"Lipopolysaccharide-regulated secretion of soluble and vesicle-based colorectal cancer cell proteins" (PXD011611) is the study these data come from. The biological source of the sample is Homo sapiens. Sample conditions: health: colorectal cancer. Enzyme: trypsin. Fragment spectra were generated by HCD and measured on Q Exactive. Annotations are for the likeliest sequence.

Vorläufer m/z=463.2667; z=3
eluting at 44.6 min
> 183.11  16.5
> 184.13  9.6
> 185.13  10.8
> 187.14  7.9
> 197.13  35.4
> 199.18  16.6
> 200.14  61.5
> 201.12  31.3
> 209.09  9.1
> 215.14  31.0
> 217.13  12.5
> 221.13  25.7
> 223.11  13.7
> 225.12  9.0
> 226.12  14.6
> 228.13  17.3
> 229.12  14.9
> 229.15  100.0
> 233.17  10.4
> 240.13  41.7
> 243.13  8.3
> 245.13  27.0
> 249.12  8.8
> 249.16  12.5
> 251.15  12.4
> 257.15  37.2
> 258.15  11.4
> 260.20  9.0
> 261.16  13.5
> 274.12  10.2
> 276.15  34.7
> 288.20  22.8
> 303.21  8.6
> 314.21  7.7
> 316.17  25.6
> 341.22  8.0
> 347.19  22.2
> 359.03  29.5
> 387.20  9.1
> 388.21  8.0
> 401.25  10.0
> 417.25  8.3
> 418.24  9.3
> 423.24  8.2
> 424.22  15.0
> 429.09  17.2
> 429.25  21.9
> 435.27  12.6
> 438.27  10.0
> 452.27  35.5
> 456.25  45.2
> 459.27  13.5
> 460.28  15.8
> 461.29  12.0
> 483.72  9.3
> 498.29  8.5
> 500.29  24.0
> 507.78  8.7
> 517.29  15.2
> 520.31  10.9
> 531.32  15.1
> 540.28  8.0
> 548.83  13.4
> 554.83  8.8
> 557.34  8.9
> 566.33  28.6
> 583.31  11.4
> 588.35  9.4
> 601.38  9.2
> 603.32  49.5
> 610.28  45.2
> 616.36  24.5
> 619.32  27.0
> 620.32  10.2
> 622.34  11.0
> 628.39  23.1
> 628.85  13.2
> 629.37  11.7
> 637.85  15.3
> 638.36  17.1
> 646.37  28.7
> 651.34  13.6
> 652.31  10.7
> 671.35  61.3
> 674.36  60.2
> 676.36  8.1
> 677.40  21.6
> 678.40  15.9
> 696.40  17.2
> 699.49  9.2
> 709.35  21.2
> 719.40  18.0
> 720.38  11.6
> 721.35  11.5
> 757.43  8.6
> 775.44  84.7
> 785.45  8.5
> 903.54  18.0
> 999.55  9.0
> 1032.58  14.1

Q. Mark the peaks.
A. [(229.15, "a2"), (257.15, "b2"), (258.15, "y2-18"), (276.15, "y2"), (316.17, "internal PFA"), (347.19, "y3"), (388.21, "y7^2"), (429.25, "b7^2"), (452.27, "y8^2"), (456.25, "b8-17^2"), (460.28, "y4"), (500.29, "internal PFAIA"), (507.78, "y9-18^2"), (531.32, "y5"), (566.33, "y10^2"), (628.39, "internal PFAIAK"), (628.85, "y11-18^2"), (637.85, "y11^2"), (638.36, "y11^2 13C"), (678.40, "y6"), (757.43, "y7-18"), (775.44, "y7"), (903.54, "y8"), (1032.58, "y9")]

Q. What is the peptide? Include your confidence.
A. IE(+14.02)VEKPFAIAKE - 90%